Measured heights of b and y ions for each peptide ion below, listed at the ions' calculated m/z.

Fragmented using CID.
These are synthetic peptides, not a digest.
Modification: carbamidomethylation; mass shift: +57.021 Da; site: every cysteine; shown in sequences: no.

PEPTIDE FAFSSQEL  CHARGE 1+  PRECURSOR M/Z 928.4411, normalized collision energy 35
366.181	2	b3
389.203	5	y3
453.213	4	b4
476.235	7	y4
540.245	5	b5
563.267	12	y5
668.304	37	b6
710.336	34	y6
781.373	3	y7
797.346	100	b7

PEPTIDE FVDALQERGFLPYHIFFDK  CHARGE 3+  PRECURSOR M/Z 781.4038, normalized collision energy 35
247.144	2	b2
362.171	4	b3
403.713	3	y6++
409.208	2	y3
433.208	2	b4
485.245	2	y7++
508.762	2	b9++
533.771	21	y8++
546.292	3	b5
556.277	6	y4
582.296	6	b10++
590.313	6	y9++
638.838	4	b11++
663.848	3	y10++
669.361	7	y5
674.351	5	b6
687.364	4	b12++
692.358	6	y11++
768.896	12	b13++
770.409	15	y12++
803.393	4	b7
806.420	7	y6
834.930	7	y13++
837.425	6	b14++
893.967	6	b15++
898.960	17	y14++
955.502	17	y15++
959.495	4	b8
967.502	5	b16++
969.483	8	y7
991.020	10	y16++
1016.516	4	b9
1041.036	8	b17++
1048.534	100	y17++
1066.536	35	y8
1098.549	17	b18++
1163.584	7	b10
1179.620	4	y9
1276.668	11	b11

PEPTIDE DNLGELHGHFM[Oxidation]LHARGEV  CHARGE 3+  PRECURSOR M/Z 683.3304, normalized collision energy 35
230.077	11	b2
334.677	2	y6++
343.161	4	b3
400.183	2	b4
460.251	2	y4
464.737	3	y8++
529.225	4	b5
531.289	7	y5
538.271	13	y9++
560.762	2	b10++
606.801	37	y10++
634.280	10	b11++
635.311	28	y11++
642.309	4	b6
668.347	9	y6
703.841	30	y12++
759.351	4	b13++
760.383	32	y13++
779.368	6	b7
781.432	6	y7
794.870	3	b14++
824.904	10	y14++
836.390	3	b8
853.415	100	y15++
901.431	2	b16++
909.957	24	y16++
928.467	3	y8
965.952	1	b17++
966.979	2	y17++
973.449	5	b9
1075.535	2	y9
1269.616	2	y11

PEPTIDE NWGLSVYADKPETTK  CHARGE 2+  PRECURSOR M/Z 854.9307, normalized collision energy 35
301.130	12	b2
349.208	9	y3
358.151	24	b3
471.235	33	b4
478.251	6	y4
526.767	30	y9++
558.267	15	b5
575.304	52	y5
576.301	21	y10++
619.817	24	y11++
657.336	9	b6
676.359	27	y12++
680.830	6	b12++
703.398	64	y6
704.870	36	y13++
731.354	15	b13++
781.878	39	b14++
797.909	61	y14++
818.425	100	y7
820.399	21	b7
889.463	30	y8
891.436	12	b8
1006.463	15	b9
1052.526	73	y9
1134.558	9	b10
1151.594	27	y10
1231.611	9	b11
1238.626	85	y11
1351.710	9	y12
1360.653	12	b12
1408.732	12	y13
1562.749	9	b14
1594.811	3	y14

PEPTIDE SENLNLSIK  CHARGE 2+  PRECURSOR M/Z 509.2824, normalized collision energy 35
147.113	2	y1
217.082	29	b2
260.197	5	y2
331.125	7	b3
344.224	2	y6++
347.229	19	y3
401.245	7	y7++
444.209	11	b4
460.313	10	y4
465.766	2	y8++
558.252	4	b5
574.356	29	y5
671.336	8	b6
687.440	19	y6
758.368	3	b7
801.483	100	y7
871.452	5	b8